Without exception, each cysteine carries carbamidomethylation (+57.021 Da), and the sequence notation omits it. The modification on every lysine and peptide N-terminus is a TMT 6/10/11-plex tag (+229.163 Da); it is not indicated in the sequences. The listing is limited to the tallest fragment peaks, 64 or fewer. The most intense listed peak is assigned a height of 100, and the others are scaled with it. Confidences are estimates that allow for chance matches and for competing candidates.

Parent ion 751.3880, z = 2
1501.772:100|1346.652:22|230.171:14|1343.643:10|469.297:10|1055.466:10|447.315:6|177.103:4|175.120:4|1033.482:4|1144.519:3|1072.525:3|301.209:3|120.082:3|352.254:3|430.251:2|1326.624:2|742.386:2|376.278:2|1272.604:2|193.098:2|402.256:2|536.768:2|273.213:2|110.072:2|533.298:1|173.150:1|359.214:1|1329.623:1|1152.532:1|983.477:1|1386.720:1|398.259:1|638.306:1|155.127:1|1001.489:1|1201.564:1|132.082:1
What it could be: {"AEAGSAMADAK with a sodium ion in place of a proton (+21.982 Da) (unlocalised)": "90%"}
Taxon: Cupriavidus necator
Assignments: {"cleaved tag": 230.171, "a1": 273.213, "b1": 301.209, "y1": 376.278, "a2": 402.256, "b2": 430.251, "y2": 447.315, "y9++": 536.768, "prec-H2O++": 742.386, "y8-H2O": 983.477, "y8": 1001.489, "b9": 1055.466, "y9": 1072.525, "y10": 1201.564, "prec": 1501.772}

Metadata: The sample was sourced from Cupriavidus necator H16. Sample conditions: strain: H16; material: cells. The peptides come from proteins digested with trypsin. Spectra from Q Exactive. Processing: isotope clusters collapsed and converted to charge 1; other peaks left as measured.